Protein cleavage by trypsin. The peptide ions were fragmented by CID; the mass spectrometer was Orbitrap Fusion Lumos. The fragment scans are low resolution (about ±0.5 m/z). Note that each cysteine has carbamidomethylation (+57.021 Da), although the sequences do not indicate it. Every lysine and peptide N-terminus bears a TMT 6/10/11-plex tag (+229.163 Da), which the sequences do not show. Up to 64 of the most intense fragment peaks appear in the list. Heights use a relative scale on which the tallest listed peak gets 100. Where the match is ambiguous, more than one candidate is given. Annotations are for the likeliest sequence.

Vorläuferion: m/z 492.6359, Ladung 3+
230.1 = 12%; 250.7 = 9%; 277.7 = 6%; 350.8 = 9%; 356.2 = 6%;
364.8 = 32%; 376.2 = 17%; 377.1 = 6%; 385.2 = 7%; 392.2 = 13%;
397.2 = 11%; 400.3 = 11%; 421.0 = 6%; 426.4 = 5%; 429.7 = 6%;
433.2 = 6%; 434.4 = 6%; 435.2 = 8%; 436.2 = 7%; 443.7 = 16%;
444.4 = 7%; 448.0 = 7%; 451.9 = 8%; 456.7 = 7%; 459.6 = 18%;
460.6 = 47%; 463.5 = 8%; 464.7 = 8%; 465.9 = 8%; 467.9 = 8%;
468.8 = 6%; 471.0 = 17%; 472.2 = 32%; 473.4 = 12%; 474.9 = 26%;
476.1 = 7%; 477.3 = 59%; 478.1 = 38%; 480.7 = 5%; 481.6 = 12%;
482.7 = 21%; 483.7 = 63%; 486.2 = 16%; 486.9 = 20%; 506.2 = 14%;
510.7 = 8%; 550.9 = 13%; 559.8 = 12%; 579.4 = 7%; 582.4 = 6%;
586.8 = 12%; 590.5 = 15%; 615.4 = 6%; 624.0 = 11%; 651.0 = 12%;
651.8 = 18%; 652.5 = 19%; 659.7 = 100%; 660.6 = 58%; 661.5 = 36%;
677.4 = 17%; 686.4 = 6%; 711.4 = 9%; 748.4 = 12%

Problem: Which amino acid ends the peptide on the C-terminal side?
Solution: It is lysine (K).

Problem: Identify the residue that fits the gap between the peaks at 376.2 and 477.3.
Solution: The separation is 101.1, consistent with threonine (T) at residue mass 101.0.

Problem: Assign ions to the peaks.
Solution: 376.2 -> y1 +K | 477.3 -> y2 +T | 590.5 -> y3 +I | 677.4 -> y4 +S | 748.4 -> y5 +A | 250.7 -> b2²⁺ +NR | 364.8 -> b4²⁺ +VE | 400.3 -> b5²⁺ +A | 443.7 -> b6²⁺ +S | 550.9 -> b8²⁺ +IT | 582.4 -> b3-NH3 | 472.2 -> a2 | 486.9 -> precursor-H2O³⁺ | 377.1 -> y1 iso1

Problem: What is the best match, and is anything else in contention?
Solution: NRVEASITK
Confidence: 0.99